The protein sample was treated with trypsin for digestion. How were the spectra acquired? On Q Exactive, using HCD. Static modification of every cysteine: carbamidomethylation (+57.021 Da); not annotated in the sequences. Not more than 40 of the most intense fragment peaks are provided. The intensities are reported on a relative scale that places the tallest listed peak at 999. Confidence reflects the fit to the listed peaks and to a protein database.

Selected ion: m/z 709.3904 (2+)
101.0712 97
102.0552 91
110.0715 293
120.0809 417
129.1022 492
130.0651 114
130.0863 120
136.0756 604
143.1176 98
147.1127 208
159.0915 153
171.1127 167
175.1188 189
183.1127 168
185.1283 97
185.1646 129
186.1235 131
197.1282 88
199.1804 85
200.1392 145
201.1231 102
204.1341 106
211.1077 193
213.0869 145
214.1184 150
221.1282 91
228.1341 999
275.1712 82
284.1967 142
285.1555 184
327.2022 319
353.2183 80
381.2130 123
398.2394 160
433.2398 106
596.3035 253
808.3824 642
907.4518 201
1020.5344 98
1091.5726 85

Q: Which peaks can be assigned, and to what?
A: y1 +K (147.11), y2 +G (204.13), y3 +A (275.17), y5 +GT (433.24), y6 +Y (596.30), y8 +PD (808.38), y9 +V (907.45), y10 +L (1020.53), y11 +A (1091.57), b2 +LN (228.13), b3 +V (327.20), b4 +A (398.24), y1-H2O (129.10), y1-NH3 (130.09), y2-H2O (186.12), b2-NH3 (211.11), b4-NH3 (381.21), a2 (200.14), VA-CO internal (143.12), VA internal (171.11), AL internal (185.13), VP internal (197.13), PD internal (213.09), NV internal (214.12), VAL internal (284.20), NVA internal (285.16), Imm-Y (136.08)

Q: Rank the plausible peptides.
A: LNVALVPDYGTAGK (secure)